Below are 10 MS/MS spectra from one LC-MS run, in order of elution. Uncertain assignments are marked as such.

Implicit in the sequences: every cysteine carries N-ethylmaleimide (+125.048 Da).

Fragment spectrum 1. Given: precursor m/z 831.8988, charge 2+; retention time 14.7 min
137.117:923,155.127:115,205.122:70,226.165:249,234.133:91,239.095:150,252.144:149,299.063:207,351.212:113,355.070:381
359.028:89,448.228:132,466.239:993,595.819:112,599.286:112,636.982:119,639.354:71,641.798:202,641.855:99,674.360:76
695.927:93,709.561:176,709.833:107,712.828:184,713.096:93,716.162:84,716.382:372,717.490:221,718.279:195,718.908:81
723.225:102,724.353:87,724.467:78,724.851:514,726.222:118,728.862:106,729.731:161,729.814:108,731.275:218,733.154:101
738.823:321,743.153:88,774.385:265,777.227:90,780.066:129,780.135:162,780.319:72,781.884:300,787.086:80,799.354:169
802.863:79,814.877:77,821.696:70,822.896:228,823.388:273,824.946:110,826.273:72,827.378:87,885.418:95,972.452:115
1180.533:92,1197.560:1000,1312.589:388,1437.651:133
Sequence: DVK(+8)DPQSSGSQANDAK(+8)
Match confidence: secure
Monoisotopic mass: 1661.7828 Da
Precursor error: +0.2 ppm
Matched intensity: 46%
Observed mass: 1661.783 Da
Fragment annotation: 137.117 -> y1-H2O, 155.127 -> y1, 226.165 -> y2, 351.212 -> b3, 448.228 -> b4-H2O, 466.239 -> b4, 599.286 -> y12(2+), 724.851 -> y14(2+), 774.385 -> y15(2+), 822.896 -> p-H2O(2+), 823.388 -> p-NH3(2+), 885.418 -> y9, 972.452 -> y10, 1180.533 -> y12-NH3, 1197.560 -> y12, 1312.589 -> y13

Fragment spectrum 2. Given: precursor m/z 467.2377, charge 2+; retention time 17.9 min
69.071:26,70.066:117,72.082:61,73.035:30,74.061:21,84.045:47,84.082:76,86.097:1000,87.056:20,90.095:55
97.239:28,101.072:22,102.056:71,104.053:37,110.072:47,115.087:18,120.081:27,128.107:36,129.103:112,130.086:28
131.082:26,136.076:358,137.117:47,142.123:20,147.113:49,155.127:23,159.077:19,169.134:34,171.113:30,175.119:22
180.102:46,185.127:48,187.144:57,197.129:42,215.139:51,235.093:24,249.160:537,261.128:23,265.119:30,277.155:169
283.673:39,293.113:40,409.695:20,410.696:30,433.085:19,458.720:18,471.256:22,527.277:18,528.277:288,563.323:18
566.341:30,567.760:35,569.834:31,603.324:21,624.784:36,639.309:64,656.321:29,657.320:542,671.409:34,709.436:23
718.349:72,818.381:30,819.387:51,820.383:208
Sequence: IYEGTANR(+10)
Match confidence: secure
Monoisotopic mass: 932.4591 Da
Precursor error: +1.9 ppm
Matched intensity: 68%
Observed mass: 932.461 Da
Fragment annotation: 74.061 -> immonium T, 84.045 -> immonium E-H2O, 86.097 -> immonium L/I, 87.056 -> immonium N, 102.056 -> immonium E, 131.082 -> internal GT-CO, 136.076 -> immonium Y, 159.077 -> internal GT, 185.127 -> y1, 249.160 -> a2, 265.119 -> internal YE-CO, 277.155 -> b2, 293.113 -> internal YE, 410.696 -> y7(2+), 458.720 -> p-NH3(2+), 471.256 -> y4, 528.277 -> y5, 639.309 -> y6-H2O, 657.320 -> y6, 820.383 -> y7

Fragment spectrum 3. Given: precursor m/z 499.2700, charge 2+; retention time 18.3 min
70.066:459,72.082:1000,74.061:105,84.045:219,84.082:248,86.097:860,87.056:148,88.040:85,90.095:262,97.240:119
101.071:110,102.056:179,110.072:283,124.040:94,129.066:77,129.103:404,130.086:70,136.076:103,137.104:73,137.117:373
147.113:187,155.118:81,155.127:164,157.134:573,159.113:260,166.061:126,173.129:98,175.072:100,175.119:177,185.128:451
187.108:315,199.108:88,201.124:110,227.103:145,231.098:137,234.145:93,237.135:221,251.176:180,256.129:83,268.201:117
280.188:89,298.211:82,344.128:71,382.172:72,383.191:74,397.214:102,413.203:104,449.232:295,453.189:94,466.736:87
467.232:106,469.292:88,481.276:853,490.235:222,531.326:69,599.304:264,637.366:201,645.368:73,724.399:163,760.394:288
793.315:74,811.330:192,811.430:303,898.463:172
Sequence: VSSSGVPAQR(+10)
Match confidence: secure
Monoisotopic mass: 996.5228 Da
Precursor error: +2.7 ppm
Matched intensity: 36%
Observed mass: 996.525 Da
Fragment annotation: 70.066 -> immonium P, 72.082 -> immonium V, 84.045 -> immonium Q-NH3, 101.071 -> immonium Q, 159.113 -> a2, 185.128 -> y1, 187.108 -> b2, 256.129 -> b3-H2O, 397.214 -> y8-H2O(2+), 481.276 -> y4, 637.366 -> y6, 724.399 -> y7, 811.430 -> y8, 898.463 -> y9

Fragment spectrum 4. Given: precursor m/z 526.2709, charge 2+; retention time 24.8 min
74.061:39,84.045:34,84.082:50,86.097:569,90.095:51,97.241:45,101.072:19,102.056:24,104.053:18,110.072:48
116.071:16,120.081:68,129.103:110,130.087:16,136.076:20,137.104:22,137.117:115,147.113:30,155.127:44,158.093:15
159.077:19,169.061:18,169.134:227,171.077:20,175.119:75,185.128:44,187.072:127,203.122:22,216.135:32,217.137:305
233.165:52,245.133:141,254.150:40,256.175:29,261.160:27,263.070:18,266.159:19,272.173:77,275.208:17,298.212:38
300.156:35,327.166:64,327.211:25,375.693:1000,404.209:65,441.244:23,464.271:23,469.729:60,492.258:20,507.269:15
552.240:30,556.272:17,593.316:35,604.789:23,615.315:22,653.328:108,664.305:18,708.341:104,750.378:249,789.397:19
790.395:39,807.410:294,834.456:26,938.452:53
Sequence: LMVDEHATK(+8)
Match confidence: secure
Monoisotopic mass: 1050.5259 Da
Precursor error: +1.3 ppm
Matched intensity: 40%
Observed mass: 1050.527 Da
Fragment annotation: 74.061 -> immonium T, 84.045 -> immonium E-H2O, 86.097 -> immonium L/I, 102.056 -> immonium E, 104.053 -> immonium M, 110.072 -> immonium H, 137.117 -> y1-H2O, 155.127 -> y1, 217.137 -> a2, 245.133 -> b2, 256.175 -> y2, 327.211 -> y3, 404.209 -> y7(2+), 464.271 -> y4, 469.729 -> y8(2+), 593.316 -> y5, 708.341 -> y6, 789.397 -> y7-H2O, 807.410 -> y7, 938.452 -> y8

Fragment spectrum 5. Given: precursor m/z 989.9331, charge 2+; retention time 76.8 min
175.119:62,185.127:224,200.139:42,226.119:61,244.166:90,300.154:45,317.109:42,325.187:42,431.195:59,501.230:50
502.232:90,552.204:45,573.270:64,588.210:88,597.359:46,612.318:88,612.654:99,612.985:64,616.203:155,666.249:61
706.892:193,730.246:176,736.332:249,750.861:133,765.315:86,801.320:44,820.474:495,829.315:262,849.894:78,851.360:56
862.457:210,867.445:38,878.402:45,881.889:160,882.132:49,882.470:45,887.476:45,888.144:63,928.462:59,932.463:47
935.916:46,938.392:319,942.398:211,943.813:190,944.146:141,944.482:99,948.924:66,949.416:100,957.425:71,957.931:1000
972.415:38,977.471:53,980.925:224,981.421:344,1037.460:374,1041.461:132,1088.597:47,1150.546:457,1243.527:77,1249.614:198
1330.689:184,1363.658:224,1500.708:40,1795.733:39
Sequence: TDM(ox)DHNVIVSDYAAMDR(+10)
Match confidence: secure
Monoisotopic mass: 1977.8436 Da
Precursor error: +4.1 ppm
Matched intensity: 66%
Observed mass: 1977.852 Da
Fragment annotation: 185.127 -> y1, 300.154 -> y2, 431.195 -> y3, 502.232 -> y4, 552.204 -> b5-CH4SO, 573.270 -> y5, 588.210 -> a5, 616.203 -> b5, 666.249 -> b6-CH4SO, 730.246 -> b6, 736.332 -> y6, 750.861 -> y13(2+), 765.315 -> b7-CH4SO, 801.320 -> a7, 829.315 -> b7, 849.894 -> y15-CH4SO(2+), 851.360 -> y7, 878.402 -> b8-CH4SO, 881.889 -> y15(2+), 938.392 -> y8, 942.398 -> b8, 957.931 -> p-CH4SO(2+), 977.471 -> b9-CH4SO, 980.925 -> p-H2O(2+), 981.421 -> p-NH3(2+), 1037.460 -> y9, 1041.461 -> b9, 1150.546 -> y10, 1243.527 -> b11, 1249.614 -> y11, 1363.658 -> y12, 1500.708 -> y13

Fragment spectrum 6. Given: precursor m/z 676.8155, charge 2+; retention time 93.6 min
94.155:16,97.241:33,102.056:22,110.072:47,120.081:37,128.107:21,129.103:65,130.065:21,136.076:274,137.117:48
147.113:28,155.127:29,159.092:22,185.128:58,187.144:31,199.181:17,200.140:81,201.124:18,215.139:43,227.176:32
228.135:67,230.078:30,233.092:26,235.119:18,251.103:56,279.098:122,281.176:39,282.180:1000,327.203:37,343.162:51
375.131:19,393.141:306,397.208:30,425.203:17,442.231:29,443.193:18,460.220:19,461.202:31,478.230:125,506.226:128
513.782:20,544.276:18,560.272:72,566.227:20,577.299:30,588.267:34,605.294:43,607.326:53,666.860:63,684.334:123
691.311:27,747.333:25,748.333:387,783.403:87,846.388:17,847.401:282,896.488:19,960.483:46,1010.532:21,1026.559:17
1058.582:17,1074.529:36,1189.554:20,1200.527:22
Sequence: YDNLVGM(ox)FDPR(+10)
Match confidence: secure
Monoisotopic mass: 1351.6106 Da
Precursor error: +4.3 ppm
Matched intensity: 79%
Observed mass: 1351.616 Da
Fragment annotation: 120.081 -> immonium F, 136.076 -> immonium Y, 185.128 -> y1, 200.140 -> internal NL-CO, 228.135 -> internal NL, 230.078 -> internal DN, 251.103 -> a2, 279.098 -> b2, 282.180 -> y2, 327.203 -> internal NLV, 343.162 -> internal DNL, 375.131 -> b3-H2O, 393.141 -> b3, 397.208 -> y3, 442.231 -> internal DNLV, 478.230 -> a4, 506.226 -> b4, 544.276 -> y4, 577.299 -> a5, 588.267 -> b5-NH3, 605.294 -> b5, 684.334 -> y6-CH4SO, 691.311 -> y5, 748.333 -> y6, 783.403 -> y7-CH4SO, 847.401 -> y7, 896.488 -> y8-CH4SO, 960.483 -> y8, 1010.532 -> y9-CH4SO, 1074.529 -> y9, 1189.554 -> y10

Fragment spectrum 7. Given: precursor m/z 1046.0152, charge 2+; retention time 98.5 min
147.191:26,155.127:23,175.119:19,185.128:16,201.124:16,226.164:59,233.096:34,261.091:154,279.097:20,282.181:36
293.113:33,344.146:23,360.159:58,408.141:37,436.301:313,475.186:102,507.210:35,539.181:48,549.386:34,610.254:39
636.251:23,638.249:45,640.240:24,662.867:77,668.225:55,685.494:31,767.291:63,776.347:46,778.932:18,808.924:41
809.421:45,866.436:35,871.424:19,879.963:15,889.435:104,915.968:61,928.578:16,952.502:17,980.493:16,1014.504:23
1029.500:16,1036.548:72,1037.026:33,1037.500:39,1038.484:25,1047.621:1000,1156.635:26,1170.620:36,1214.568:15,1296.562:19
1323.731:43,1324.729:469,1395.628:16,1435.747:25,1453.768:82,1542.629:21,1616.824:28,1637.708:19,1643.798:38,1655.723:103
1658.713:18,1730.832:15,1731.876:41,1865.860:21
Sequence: MEVDYEPACNEK(+8)IPLAK(+8)
Match confidence: secure
Monoisotopic mass: 2090.0035 Da
Precursor error: +5.9 ppm
Matched intensity: 58%
Observed mass: 2090.016 Da
Fragment annotation: 155.127 -> y1, 185.128 -> internal LA, 226.164 -> y2, 233.096 -> a2, 261.091 -> b2, 279.097 -> internal DY, 282.181 -> internal PLA, 293.113 -> internal YE, 344.146 -> internal EVD, 360.159 -> b3, 408.141 -> internal DYE, 436.301 -> y4, 475.186 -> b4, 507.210 -> internal EVDY, 549.386 -> y5, 610.254 -> a5, 638.249 -> b5, 640.240 -> internal PACNE, 662.867 -> y11(2+), 685.494 -> y6, 767.291 -> b6, 776.347 -> internal PACNEK(+8), 808.924 -> y13(2+), 809.421 -> y13(2+) M+1, 866.436 -> y14(2+), 915.968 -> y15(2+), 928.578 -> y8, 980.493 -> y16(2+), 1037.500 -> p-NH3(2+), 1156.635 -> y9, 1324.729 -> y11, 1435.747 -> y12-H2O, 1453.768 -> y12, 1542.629 -> b12, 1616.824 -> y13, 1637.708 -> b13-H2O, 1655.723 -> b13, 1731.876 -> y14, 1865.860 -> b15

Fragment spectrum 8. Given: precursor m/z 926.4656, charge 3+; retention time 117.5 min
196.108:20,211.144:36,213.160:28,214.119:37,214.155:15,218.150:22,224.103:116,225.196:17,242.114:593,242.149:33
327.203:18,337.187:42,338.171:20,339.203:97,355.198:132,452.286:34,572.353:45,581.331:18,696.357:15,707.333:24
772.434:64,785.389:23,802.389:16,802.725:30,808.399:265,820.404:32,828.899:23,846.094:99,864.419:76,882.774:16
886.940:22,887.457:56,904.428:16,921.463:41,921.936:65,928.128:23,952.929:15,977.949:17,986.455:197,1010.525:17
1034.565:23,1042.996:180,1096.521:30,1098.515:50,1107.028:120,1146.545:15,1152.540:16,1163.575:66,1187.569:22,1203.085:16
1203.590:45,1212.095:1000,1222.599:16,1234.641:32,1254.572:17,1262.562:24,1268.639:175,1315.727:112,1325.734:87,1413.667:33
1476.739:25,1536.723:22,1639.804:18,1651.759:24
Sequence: (ac)-AQLPLQIEDASRPENADDAEGLNIR
Match confidence: favoured
Observed mass: 2776.375 Da
Fragment annotation: 211.144 -> internal LP, 214.119 -> a2, 214.155 -> internal QL-CO, 224.103 -> b2-H2O, 242.114 -> b2, 242.149 -> internal QL, 327.203 -> a3, 337.187 -> b3-H2O, 338.171 -> b3-NH3, 339.203 -> internal QLP, 355.198 -> b3, 452.286 -> internal QLPL, 572.353 -> y5, 581.331 -> internal PLQIE, 696.357 -> internal PLQIED, 707.333 -> y13(2+), 772.434 -> y7, 785.389 -> y14(2+), 808.399 -> y22(3+), 828.899 -> y15(2+), 846.094 -> y23(3+), 864.419 -> y16(2+), 887.457 -> y8, 921.936 -> y17(2+), 977.949 -> y18-NH3(2+), 986.455 -> y18(2+), 1042.996 -> y19(2+), 1098.515 -> y20-NH3(2+), 1107.028 -> y20(2+), 1163.575 -> y21(2+), 1187.569 -> y11, 1203.085 -> y22-H2O(2+), 1203.590 -> y22-NH3(2+), 1212.095 -> y22(2+), 1268.639 -> y23(2+), 1413.667 -> y13

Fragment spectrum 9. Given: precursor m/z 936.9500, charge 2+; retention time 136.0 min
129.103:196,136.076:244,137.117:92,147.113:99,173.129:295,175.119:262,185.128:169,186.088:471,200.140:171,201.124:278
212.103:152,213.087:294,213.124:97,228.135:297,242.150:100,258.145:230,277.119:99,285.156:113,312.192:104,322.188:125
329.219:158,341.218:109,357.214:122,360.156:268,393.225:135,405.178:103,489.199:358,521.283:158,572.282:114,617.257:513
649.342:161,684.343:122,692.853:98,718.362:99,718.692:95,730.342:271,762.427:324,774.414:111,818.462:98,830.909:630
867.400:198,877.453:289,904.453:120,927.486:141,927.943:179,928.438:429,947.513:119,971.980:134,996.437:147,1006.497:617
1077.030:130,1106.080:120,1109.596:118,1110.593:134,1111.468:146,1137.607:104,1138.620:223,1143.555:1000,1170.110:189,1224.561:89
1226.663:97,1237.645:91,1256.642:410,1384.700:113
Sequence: (+26)-ADFEQLHEDLQQAFR
Match confidence: probable
Monoisotopic mass: 1871.8802 Da
Precursor error: +2.8 ppm
Matched intensity: 58%
Observed mass: 1871.885 Da
Fragment annotation: 175.119 -> y1, 213.087 -> b2, 242.150 -> internal QL, 277.119 -> internal FE, 322.188 -> y2, 360.156 -> b3, 393.225 -> y3, 405.178 -> internal FEQ, 489.199 -> b4, 521.283 -> y4, 572.282 -> y9(2+), 617.257 -> b5, 649.342 -> y5, 684.343 -> y11-NH3(2+), 692.853 -> y11(2+), 730.342 -> b6, 762.427 -> y6, 830.909 -> y13(2+), 867.400 -> b7, 877.453 -> y7, 927.943 -> p-H2O(2+), 928.438 -> p-NH3(2+), 996.437 -> b8, 1006.497 -> y8, 1111.468 -> b9, 1143.555 -> y9, 1224.561 -> b10, 1256.642 -> y10, 1384.700 -> y11

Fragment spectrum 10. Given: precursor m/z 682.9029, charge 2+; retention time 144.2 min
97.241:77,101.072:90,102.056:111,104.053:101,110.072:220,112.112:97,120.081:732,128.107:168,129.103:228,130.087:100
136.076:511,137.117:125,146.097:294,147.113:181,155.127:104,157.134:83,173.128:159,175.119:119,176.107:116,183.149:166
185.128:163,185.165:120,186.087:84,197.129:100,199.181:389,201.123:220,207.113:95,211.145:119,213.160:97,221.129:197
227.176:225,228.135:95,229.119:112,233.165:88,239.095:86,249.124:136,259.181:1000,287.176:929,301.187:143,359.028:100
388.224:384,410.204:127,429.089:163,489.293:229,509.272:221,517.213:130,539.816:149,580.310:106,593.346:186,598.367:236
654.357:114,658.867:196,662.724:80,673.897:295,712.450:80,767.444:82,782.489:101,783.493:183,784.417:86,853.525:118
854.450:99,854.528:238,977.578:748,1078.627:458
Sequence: (+26)-IFTPILHQIEK
Match confidence: probable
Monoisotopic mass: 1363.7864 Da
Precursor error: +3.6 ppm
Matched intensity: 58%
Observed mass: 1363.791 Da
Fragment annotation: 101.072 -> immonium Q, 102.056 -> immonium E, 110.072 -> immonium H, 112.112 -> a1, 120.081 -> immonium F, 129.103 -> y1-H2O, 130.087 -> y1-NH3, 147.113 -> y1, 183.149 -> internal PI-CO, 199.181 -> internal IL-CO, 211.145 -> internal PI, 221.129 -> internal FT-CO, 227.176 -> internal IL, 249.124 -> internal FT, 259.181 -> a2, 287.176 -> b2, 388.224 -> b3, 489.293 -> y8(2+), 539.816 -> y9(2+), 598.367 -> b5, 654.357 -> y5, 673.897 -> p-H2O(2+), 767.444 -> y6, 977.578 -> y8, 1078.627 -> y9

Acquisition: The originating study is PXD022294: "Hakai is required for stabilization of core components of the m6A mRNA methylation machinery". Sample organism: Drosophila melanogaster. Recorded for this sample: strain: S2R+; material: cells; silac mix: Hakai knockdown (heavy) vs lacZ control knockdown (light), forward. The proteins underwent trypsin digestion. Fragmentation was carried out by HCD, with Q Exactive Plus as the instrument.